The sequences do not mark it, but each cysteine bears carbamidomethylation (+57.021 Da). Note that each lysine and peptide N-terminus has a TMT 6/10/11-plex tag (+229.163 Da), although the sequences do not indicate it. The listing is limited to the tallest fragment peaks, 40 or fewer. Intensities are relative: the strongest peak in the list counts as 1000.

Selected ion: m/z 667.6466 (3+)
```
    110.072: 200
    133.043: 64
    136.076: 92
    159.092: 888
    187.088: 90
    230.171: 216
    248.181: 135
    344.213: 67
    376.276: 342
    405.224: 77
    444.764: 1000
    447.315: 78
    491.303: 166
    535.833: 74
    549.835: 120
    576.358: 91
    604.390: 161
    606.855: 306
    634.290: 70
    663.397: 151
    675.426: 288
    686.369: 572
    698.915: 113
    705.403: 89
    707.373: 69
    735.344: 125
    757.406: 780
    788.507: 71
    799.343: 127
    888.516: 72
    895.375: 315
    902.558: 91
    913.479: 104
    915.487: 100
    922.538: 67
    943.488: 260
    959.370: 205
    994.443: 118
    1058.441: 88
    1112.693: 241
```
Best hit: NINDAWVCTNDM(ox)FR
Match confidence: probable, 90%
Mods: oxidation on M12
Formula: C82[13C]4H130N23[15N]O27S2
Matched intensity: 48%
Backbone bonds with an ion: 6 of 13
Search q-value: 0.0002
Residues the ladder does not order: I2-D4, T9-R14
Labelled peaks: y6 = 799.343; y7 = 959.370; y8 = 1058.441; b1 = 344.213; b4 = 686.369; b5 = 757.406; b6 = 943.488; y3-CH4SO = 405.224; y6-CH4SO = 735.344; y7-CH4SO = 895.375; y8-CH4SO = 994.443; a6 = 915.487; Imm-C(cam) = 133.043; Imm-W = 159.092; intact tag = 230.171

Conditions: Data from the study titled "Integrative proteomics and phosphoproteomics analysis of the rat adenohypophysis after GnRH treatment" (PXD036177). Taxonomy: Rattus norvegicus. Adenohypophysis lysed in 8 M urea, reduced, alkylated, trypsin digested, TMT labelled, high-pH reverse-phase fractionated, IMAC phosphopeptide enrichment; EASY-nLC 1200 nanoLC coupled to Q Exactive HF-X, DDA, MaxQuant. Experimental condition: material: adenohypophysis; multiplexed conditions: negative control and GnRH (gonadorelin) treated. The protease here was trypsin. Fragmentation by HCD.